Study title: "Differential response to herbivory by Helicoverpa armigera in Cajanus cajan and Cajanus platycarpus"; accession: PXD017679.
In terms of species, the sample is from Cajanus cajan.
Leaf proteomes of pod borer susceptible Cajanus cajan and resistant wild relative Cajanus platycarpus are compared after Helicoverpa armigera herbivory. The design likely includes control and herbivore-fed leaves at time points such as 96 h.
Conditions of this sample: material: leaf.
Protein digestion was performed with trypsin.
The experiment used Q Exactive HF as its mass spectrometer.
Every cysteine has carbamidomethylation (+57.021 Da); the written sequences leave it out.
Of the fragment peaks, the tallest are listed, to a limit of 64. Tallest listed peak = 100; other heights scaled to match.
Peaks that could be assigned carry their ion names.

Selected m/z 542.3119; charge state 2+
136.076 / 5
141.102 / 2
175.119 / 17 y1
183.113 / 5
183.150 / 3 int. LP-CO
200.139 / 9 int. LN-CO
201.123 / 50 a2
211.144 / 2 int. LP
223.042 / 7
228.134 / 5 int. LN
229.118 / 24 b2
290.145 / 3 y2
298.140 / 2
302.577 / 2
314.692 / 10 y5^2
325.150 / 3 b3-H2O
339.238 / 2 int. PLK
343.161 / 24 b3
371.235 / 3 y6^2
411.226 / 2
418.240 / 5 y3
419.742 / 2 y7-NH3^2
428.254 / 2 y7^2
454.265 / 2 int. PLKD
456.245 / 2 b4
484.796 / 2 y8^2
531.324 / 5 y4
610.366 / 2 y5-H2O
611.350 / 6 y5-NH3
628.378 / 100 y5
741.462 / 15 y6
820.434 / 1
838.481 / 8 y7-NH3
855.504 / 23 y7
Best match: DLNLPLKDR
Confidence: confident
Formula: C47H82N14O15
Precursor mass error: +0.8 ppm
Backbone bonds with an ion: 8 of 8
Protein: 16 kDa subunit of oxygen evolving system of photosystem II (KK1_015520, A0A151SZ67)
Taxon: Cajanus cajan
Observed mass: 1082.609 Da